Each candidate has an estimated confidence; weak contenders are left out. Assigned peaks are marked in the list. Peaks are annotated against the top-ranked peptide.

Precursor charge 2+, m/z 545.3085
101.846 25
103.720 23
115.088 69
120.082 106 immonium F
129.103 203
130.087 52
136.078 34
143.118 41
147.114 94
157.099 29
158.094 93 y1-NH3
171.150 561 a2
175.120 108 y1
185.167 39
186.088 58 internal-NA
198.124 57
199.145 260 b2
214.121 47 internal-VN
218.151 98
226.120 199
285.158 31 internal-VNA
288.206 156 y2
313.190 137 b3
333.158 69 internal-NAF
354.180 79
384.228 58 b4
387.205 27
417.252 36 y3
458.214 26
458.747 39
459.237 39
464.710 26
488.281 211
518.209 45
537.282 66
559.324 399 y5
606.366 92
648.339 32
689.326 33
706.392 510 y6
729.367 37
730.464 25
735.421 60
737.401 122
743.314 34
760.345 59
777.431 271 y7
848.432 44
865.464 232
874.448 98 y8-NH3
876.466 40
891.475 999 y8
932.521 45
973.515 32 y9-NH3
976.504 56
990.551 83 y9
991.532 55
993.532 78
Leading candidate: VVNAFAAELR - 99%
Modified residues: none
Calculated mass: 1088.5978 Da
Precursor mass error: +4.2 ppm
Share of listed intensity explained: 62%
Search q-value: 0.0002
Source protein: Peptidase (C3Y92_13140, A0A4P6I2Q2)
Residues: 78-87
Observed mass: 1088.602 Da

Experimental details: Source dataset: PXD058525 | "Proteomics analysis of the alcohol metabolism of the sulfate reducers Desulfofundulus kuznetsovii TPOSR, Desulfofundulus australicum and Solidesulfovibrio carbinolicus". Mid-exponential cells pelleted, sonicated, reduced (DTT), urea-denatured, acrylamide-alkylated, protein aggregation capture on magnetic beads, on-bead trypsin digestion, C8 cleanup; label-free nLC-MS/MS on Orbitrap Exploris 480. Conditions of this sample: material: cells; genotype: wild type; treatment: electron donor: ethanol; dose: 20 mM; medium: sulfate basal medium with cobalt and vitamin B12; time: mid-exponential phase. The digestion used trypsin. Recorded with HCD fragmentation (instrument: Orbitrap Exploris 480).